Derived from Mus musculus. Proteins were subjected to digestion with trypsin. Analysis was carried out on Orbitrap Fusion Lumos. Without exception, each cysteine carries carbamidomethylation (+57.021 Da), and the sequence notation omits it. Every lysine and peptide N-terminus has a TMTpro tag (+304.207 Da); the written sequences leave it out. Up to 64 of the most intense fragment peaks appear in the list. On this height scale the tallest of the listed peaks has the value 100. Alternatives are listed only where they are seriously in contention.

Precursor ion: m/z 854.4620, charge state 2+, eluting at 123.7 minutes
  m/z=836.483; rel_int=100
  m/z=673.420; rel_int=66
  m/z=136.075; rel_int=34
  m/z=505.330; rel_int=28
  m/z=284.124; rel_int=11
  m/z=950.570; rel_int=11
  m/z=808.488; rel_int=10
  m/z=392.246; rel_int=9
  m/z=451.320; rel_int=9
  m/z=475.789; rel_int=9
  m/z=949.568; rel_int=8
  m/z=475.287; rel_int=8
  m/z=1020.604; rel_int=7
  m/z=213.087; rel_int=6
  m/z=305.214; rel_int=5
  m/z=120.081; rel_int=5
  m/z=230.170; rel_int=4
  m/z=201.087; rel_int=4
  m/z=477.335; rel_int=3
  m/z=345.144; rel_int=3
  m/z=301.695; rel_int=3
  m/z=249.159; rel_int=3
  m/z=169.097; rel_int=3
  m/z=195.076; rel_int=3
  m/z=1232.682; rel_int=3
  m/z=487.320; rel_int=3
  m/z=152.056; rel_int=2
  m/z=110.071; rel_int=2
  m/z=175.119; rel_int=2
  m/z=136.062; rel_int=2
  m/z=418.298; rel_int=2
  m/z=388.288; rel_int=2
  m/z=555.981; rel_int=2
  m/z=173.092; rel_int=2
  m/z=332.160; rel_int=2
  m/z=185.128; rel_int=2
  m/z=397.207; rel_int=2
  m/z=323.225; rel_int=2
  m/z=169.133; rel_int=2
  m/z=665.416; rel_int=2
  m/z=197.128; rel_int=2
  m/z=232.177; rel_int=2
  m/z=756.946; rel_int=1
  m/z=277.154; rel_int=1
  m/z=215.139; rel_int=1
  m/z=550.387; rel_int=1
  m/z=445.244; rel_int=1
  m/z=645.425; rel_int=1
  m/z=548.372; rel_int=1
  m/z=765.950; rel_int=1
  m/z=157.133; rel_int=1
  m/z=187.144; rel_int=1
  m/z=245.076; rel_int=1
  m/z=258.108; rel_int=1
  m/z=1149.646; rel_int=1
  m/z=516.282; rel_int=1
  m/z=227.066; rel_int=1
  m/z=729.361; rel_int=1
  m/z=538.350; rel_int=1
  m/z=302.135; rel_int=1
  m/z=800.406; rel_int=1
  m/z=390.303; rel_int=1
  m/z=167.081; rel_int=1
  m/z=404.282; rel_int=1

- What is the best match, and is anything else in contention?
  SIPAYLAETLYY, 99%

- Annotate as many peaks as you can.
  136.075 -> immonium Y | 157.133 -> internal LA-CO | 169.097 -> internal PA | 173.092 -> internal AE-CO | 185.128 -> internal LA | 187.144 -> internal TL-CO | 197.128 -> internal TL-H2O | 201.087 -> internal AE | 215.139 -> internal TL | 249.159 -> internal YL-CO | 277.154 -> internal YL | 284.124 -> internal AET-H2O | 302.135 -> internal AET | 305.214 -> cleaved tag | 332.160 -> internal PAY | 345.144 -> y_2+ | 392.246 -> b_1+ | 445.244 -> internal IPAY | 477.335 -> a_2+ | 487.320 -> b_2-H2O+ | 505.330 -> b_2+ | 516.282 -> internal PAYLA | 645.425 -> a_4+ | 673.420 -> b_4+ | 808.488 -> a_5+ | 836.483 -> b_5+ | 949.568 -> b_6+ | 1020.604 -> b_7+ | 1149.646 -> b_8+ | 1232.682 -> b_9-H2O+

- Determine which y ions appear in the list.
  y2.

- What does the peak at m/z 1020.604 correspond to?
  The signal at m/z 1020.604 is annotated b_7+: the first 7 residues (SIPAYLA), charge 1+.